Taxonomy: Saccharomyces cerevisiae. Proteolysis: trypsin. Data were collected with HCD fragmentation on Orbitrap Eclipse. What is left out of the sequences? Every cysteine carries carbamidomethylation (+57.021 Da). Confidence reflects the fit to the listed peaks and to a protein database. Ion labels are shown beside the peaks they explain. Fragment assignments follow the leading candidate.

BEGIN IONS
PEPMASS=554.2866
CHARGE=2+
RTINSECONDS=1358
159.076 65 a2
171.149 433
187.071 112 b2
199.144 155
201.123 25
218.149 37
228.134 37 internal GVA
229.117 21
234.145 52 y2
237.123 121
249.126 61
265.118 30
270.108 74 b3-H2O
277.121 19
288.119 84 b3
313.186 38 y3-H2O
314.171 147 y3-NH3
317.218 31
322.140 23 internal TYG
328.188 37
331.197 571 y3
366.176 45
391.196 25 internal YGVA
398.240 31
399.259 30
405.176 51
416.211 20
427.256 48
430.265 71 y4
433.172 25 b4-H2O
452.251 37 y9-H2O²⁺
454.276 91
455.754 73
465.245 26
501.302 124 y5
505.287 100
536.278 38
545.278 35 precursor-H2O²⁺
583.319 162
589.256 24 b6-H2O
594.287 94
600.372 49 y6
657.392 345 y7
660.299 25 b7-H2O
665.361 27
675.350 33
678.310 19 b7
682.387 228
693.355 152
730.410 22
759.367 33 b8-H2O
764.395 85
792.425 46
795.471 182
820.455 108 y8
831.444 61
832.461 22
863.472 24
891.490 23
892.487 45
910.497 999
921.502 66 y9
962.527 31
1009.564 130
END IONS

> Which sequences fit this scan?
GETYGVAVPSK [secure, 99%]

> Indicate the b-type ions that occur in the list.
b2, b3 and b7.

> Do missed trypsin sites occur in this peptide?
None.

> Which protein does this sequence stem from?
Probable family 17 glucosidase SCW4 (SCW4, P53334), residues 330 to 340.

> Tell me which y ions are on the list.
y2, y3, y4, y5, y6, y7, y8 and y9.